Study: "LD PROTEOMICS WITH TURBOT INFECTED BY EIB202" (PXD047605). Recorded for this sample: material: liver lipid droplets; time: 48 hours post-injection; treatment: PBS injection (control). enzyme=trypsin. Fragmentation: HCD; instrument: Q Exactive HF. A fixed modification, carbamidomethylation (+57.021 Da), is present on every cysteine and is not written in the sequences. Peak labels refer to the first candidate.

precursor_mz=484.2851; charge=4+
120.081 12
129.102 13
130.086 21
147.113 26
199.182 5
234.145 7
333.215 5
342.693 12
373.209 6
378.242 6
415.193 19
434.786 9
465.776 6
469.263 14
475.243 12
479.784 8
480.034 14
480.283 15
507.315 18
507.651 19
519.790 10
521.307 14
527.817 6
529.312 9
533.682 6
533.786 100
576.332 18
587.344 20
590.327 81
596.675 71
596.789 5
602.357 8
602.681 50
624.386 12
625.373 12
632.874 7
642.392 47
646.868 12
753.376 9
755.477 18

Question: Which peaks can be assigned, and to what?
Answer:
m/z 147.113: y1+
m/z 373.209: y3+
m/z 529.312: y4+
m/z 642.392: y5+
m/z 755.477: y6+
m/z 378.242: y6++
m/z 434.786: y7++
m/z 527.817: y9++
m/z 507.315: y13+++
m/z 415.193: b3+
m/z 342.693: b5++
m/z 469.263: b8++
m/z 533.786: b9++
m/z 590.327: b10++
m/z 646.868: b11++
m/z 521.307: b13+++
m/z 596.675: b15+++
m/z 129.102: y1-H2O+
m/z 130.086: y1-NH3+
m/z 624.386: y5-H2O+
m/z 625.373: y5-NH3+
m/z 479.784: prec-H2O++++
m/z 480.034: prec-H2O++++ M+1
m/z 480.283: prec-H2O++++ M+2
m/z 507.651: y13+++ M+1

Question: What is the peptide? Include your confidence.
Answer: REELRPVGELILRPEK
Estimated confidence: 99%
Runners-up: none in contention

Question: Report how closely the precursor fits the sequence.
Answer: The calculated m/z is 484.2850, so the error is +0.2 ppm.

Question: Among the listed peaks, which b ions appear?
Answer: b3, b5, b8, b9, b10, b11, b13 and b15.